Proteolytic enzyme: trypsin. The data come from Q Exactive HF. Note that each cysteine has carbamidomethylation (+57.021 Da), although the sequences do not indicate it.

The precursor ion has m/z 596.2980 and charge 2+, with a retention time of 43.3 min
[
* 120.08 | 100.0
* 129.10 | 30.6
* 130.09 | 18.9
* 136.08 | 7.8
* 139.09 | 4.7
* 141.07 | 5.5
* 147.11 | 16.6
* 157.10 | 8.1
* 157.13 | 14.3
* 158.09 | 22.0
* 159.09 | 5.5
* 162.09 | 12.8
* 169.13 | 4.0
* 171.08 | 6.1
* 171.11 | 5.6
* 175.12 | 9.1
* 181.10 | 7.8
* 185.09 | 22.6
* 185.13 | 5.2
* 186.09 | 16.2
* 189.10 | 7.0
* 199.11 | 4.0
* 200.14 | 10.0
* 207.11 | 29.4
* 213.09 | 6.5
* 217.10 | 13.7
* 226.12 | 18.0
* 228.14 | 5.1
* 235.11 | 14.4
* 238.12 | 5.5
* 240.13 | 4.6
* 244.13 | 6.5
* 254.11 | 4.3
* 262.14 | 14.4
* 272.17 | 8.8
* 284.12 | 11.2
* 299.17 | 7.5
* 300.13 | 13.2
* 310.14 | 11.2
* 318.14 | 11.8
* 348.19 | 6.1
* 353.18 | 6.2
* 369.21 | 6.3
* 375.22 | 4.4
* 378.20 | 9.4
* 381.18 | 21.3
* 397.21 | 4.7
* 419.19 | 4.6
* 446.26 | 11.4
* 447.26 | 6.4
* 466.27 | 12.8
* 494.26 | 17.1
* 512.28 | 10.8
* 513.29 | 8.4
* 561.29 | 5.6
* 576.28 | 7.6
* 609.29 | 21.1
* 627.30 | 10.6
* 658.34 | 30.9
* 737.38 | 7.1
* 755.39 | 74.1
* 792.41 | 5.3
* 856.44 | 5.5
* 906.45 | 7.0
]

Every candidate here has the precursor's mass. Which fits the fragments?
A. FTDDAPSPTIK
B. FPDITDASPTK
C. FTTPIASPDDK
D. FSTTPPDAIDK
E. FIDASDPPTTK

Choice D, FSTTPPDAIDK.

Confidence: very high
Ion assignments:
120.08	immonium F
129.10	y1-18
130.09	y1-17
147.11	y1
157.13	AI-28 internal
171.11	TP-28 internal
181.10	TP-18 internal
185.09	PD-28 internal
185.13	AI internal
199.11	TP internal
207.11	a2
213.09	PD internal
217.10	b2-18
235.11	b2
244.13	y2-18
262.14	y2
284.12	PDA internal
310.14	PPD internal
318.14	b3-18
375.22	y3
378.20	y7^2
381.18	PPDA internal
397.21	TTPP internal
419.19	b4-18
446.26	y4
494.26	PPDAI internal
561.29	y5
609.29	PPDAID internal
658.34	y6
737.38	y7-18
755.39	y7
856.44	y8